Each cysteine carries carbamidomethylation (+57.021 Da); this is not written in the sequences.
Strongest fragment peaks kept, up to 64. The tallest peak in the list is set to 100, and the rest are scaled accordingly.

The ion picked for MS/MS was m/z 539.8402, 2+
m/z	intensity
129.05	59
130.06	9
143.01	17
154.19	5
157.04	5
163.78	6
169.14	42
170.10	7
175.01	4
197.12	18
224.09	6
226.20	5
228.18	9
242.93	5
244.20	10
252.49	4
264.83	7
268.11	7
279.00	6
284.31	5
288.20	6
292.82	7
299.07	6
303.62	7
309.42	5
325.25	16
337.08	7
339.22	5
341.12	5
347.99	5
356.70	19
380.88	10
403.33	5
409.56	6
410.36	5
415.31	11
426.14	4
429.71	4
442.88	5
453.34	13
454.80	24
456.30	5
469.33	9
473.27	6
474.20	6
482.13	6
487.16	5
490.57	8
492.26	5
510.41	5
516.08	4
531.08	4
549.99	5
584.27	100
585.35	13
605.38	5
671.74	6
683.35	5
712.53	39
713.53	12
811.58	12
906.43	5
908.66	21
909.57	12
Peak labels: 244.20 = y2 +PK | 584.27 = y5 +PSR | 292.82 = y5++ | 712.53 = y6 +K | 356.70 = y6++ | 811.58 = y7 +V | 908.66 = y8 +P | 454.80 = y8++ | 490.57 = y9++ +A | 268.11 = b3 +VAP | 129.05 = y1-H2O | 226.20 = y2-H2O | 469.33 = y4-H2O | 143.01 = a2 | 339.22 = a4 | 585.35 = y5 isotope | 713.53 = y6 isotope | 909.57 = y8 isotope
Top hit: VAPVKPSRPK
ID confidence: almost certain, 99%
Monoisotopic mass: 1077.6659 Da
Mass error: -0.0 ppm
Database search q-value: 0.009
Order not fixed by the main ion series: P6-R8, P9-K10

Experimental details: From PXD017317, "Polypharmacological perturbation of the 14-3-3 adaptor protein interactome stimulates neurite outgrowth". Taxon: Rattus norvegicus. The sample: material: cortical neuron lysate; time: 7 days in vitro; extract: GST-14-3-3 epsilon pull-down. Protein cleavage by trypsin. Instrument used: Orbitrap Fusion. Fragment masses are of low resolution, good to about 0.5 m/z.